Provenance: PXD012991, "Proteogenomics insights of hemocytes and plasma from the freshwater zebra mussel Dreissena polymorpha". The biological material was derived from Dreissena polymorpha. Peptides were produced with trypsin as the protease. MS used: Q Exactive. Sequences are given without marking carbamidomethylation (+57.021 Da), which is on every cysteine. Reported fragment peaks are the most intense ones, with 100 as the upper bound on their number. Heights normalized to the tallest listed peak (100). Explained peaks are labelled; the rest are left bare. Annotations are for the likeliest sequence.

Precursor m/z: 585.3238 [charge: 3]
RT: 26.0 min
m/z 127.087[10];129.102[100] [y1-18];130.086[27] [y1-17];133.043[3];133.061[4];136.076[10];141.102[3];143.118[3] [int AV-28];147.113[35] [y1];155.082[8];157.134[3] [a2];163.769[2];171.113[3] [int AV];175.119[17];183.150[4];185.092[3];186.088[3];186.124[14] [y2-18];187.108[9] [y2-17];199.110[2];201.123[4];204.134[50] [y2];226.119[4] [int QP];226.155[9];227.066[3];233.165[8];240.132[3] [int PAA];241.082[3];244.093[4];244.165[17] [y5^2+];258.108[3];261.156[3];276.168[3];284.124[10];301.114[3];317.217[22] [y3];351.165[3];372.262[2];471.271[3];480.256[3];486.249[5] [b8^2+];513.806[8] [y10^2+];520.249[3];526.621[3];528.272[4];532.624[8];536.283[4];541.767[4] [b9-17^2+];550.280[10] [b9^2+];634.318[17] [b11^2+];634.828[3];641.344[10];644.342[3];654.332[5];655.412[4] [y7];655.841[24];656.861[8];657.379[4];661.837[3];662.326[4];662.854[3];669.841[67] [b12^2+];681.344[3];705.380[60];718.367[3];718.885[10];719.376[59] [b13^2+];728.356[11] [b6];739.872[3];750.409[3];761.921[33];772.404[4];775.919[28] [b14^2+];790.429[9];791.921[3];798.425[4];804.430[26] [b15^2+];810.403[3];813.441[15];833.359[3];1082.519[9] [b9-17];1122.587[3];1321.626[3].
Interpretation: LAEREESRQPAAVLGK
Probability correct: 0.99
Modifications: none; Explained intensity: 59%; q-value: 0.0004; Protein: Uncharacterized protein (DPMN_012486, A0A9D4S1E7); Position in protein: 34-49; Order taken from the database: L1-E6, S7-R8, P10-A11